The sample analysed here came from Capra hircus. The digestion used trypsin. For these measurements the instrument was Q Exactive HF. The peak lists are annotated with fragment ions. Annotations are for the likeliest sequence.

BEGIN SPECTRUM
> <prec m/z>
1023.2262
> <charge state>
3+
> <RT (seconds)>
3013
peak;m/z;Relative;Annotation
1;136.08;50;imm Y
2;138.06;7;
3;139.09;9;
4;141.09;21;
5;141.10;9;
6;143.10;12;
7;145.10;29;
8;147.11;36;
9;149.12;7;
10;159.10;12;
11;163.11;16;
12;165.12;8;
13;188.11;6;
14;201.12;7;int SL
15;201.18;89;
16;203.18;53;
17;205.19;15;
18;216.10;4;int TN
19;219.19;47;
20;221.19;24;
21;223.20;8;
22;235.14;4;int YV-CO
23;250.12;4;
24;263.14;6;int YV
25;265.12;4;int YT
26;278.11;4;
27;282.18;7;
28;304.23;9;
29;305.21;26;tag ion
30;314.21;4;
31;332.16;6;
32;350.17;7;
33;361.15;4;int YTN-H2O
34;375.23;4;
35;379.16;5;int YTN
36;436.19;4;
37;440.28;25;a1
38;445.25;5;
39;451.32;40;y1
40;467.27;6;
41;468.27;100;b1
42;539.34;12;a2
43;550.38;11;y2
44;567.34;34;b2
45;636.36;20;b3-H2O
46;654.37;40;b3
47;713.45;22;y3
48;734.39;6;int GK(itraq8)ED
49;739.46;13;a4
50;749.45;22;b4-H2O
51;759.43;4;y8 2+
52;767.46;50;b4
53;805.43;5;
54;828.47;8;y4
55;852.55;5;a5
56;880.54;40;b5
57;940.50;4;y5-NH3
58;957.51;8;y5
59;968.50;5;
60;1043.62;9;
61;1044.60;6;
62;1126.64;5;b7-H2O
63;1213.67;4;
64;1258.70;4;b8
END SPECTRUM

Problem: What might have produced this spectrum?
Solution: (itraq8)-YVSLIYTNYEAGK(itraq8)EDYVK(itraq8), 0.99

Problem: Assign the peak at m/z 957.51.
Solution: m/z 957.51 is y5: the last 5 residues (EDYVK), charge 1+.

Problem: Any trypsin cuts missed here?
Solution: Missed cleavage count: 1; located after K13.